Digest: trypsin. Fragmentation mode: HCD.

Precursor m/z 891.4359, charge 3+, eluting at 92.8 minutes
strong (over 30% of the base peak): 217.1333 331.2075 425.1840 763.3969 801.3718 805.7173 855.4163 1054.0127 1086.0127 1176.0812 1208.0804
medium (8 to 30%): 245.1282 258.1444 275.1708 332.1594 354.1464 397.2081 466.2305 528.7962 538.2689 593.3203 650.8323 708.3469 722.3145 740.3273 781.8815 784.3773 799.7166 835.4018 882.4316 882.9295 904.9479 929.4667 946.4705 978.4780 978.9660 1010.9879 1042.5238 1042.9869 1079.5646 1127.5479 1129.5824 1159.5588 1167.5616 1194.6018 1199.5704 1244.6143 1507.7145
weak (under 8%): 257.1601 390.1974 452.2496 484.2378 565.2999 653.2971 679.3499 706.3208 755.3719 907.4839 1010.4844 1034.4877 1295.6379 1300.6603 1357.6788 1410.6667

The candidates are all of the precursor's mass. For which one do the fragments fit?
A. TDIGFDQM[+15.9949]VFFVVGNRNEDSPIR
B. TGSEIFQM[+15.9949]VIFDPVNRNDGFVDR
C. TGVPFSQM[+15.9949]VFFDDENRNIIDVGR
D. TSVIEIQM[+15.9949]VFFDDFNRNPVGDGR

Choice C (TGVPFSQM[+15.9949]VFFDDENRNIIDVGR). Matched b and y fragment ions: 1 for A, 1 for B, 14 for C and 0 for D.

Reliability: 90%
Assignments: 258.1444 b3; 331.2075 y3; 332.1594 int PFS; 528.7962 y9++; 593.3203 y10++; 650.8323 y11++; 706.3208 int PFSQM[+15.9949]V; 708.3469 y12++; 781.8815 y13++; 805.7173 y20+++; 855.4163 y14++; 904.9479 y15++; 946.4705 y16-CH4SO++; 978.4780 y16++; 1054.0127 y18-CH4SO++; 1086.0127 y18++; 1127.5479 y19-CH4SO++; 1159.5588 y19++; 1176.0812 y20-CH4SO++; 1199.5704 y20-NH3++; 1208.0804 y20++; 1300.6603 y11